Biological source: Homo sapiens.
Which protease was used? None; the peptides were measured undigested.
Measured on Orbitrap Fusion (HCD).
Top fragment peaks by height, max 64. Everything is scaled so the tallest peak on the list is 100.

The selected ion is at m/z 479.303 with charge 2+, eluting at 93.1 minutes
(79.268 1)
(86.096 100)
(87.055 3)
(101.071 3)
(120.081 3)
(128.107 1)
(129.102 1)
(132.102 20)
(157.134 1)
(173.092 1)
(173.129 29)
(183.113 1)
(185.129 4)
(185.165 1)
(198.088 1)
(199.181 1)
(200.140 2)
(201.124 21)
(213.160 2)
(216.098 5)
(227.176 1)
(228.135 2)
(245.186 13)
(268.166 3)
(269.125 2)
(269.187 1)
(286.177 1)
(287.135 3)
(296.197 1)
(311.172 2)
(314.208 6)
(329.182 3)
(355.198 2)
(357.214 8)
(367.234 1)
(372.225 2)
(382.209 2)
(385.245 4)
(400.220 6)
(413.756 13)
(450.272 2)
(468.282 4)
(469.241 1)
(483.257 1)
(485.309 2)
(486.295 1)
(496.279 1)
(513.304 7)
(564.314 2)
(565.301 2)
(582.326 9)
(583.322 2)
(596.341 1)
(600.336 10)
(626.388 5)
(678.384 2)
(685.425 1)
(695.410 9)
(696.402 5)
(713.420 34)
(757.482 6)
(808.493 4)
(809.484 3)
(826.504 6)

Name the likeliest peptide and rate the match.
- TVIATNILL (confidence 0.99)

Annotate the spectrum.
86.10 imm L/I; 713.42 b7; 173.13 a2; 201.12 b2; 132.10 y1; 245.19 y2; 600.34 b6; 695.41 b7-H2O; 582.33 b6-H2O; 757.48 y7; 314.21 b3; 400.22 int. IATN; 826.50 b8; 626.39 y6-H2O; 216.10 int. TN; 468.28 b5-H2O; 808.49 b8-H2O; 385.25 b4; 185.13 int. IA; 268.17 int. IAT-H2O; 809.48 b8-NH3; 287.14 int. ATN; 87.06 imm N; 329.18 int. TNI; 269.13 int. ATN-H2O; 200.14 int. NI-CO; 228.14 int. NI; 213.16 int. VI; 311.17 int. TNI-H2O; 286.18 int. IAT; 685.43 a7; 157.13 int. IA-CO; 185.17 int. VI-CO; 198.09 int. TN-H2O; 173.09 int. AT; 367.23 b4-H2O; 296.20 b3-H2O; 183.11 b2-H2O; 227.18 y2-H2O; 486.30 b5